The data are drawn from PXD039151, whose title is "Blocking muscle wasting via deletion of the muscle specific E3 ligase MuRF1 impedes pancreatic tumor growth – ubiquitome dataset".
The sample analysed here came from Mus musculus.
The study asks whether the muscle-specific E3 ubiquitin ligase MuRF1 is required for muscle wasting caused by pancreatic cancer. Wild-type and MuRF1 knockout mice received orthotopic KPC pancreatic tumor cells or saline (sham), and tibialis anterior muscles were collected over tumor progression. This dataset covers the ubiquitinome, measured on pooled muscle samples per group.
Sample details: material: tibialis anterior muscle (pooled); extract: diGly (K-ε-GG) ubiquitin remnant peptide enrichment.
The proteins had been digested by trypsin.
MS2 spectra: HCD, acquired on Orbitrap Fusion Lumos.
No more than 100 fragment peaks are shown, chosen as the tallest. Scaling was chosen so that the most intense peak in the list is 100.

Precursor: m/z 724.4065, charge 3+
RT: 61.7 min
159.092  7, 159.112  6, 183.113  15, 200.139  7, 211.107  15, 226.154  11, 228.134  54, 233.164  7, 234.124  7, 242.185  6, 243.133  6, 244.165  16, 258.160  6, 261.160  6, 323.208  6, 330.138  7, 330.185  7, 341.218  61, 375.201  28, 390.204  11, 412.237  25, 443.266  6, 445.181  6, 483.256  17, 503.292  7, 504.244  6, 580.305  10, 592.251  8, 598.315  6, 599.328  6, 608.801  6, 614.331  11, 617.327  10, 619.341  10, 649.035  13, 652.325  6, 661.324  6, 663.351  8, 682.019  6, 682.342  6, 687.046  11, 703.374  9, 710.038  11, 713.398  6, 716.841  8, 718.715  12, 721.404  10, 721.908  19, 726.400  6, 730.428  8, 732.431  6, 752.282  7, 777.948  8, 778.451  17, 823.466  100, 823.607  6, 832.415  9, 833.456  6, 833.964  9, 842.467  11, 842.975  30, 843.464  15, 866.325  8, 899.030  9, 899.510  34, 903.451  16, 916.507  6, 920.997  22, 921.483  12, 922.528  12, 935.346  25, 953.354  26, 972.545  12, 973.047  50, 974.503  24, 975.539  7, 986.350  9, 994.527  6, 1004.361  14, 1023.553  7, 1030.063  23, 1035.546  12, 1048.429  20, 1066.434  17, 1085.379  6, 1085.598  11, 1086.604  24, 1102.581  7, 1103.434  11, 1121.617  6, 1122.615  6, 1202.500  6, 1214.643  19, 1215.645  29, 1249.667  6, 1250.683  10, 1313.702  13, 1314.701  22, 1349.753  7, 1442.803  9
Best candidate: LNFLEIKVEYVPKQEPPK
Match probability: 0.99
Mods: none | Molecular formula: C103H163N23O28 | Precursor error: -2.8 ppm | Explained intensity: 40% | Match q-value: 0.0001 | Measured neutral mass: 2170.198 Da
Ion assignments:
823.466  y7
341.218  y3
228.134  b2
842.975  b14-NH3++
375.201  b3
412.237  y7++
1214.643  y10
483.256  internal-PKQE
778.451  b13-H2O++
244.165  y2
211.107  b2-NH3
1313.702  y11
972.545  y16++
922.528  y8
842.467  y14++
390.204  internal-FLE
1085.598  y9
226.154  y2-H2O
721.404  y12++
580.305  y5-H2O
617.327  b5
833.964  y14-H2O++ iso1
777.948  y13++
200.139  a2
598.315  y5
323.208  y3-H2O
504.244  internal-NFLE
833.456  y14-H2O++